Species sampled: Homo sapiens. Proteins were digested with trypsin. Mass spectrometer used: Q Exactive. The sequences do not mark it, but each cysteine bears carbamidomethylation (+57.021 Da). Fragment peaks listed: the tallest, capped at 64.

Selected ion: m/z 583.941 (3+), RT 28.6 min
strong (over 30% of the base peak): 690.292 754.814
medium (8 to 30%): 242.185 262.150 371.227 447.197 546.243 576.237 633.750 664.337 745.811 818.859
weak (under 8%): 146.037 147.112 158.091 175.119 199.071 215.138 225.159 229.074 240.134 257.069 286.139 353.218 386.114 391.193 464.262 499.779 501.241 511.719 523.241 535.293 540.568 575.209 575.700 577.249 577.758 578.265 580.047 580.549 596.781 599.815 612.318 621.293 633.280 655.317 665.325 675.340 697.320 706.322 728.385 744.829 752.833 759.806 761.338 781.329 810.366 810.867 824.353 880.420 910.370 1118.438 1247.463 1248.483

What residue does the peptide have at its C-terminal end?
Arginine, symbol R.

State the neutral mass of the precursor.
That works out to 1748.801 Da: (m/z − 1.00728) × 3.

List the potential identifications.
LKEIDEECRGEESR
Confidence: 99%
Other possibilities: -

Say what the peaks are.
y1 (175.119), y2 (262.150), y3 (391.193), y5 (577.249), y7^2 (447.197), y8^2 (511.719), y9^2 (576.237), y10^2 (633.750), y11^2 (690.292), y12^2 (754.814), y13^2 (818.859), y13^3 (546.243), b2 (242.185), b3 (371.227), b6 (728.385), b12^2 (744.829), y1-NH3 (158.091), y10-H2O (1248.483), y12-H2O^2 (745.811), b2-NH3 (225.159), b3-H2O (353.218), precursor-NH3^3 (578.265)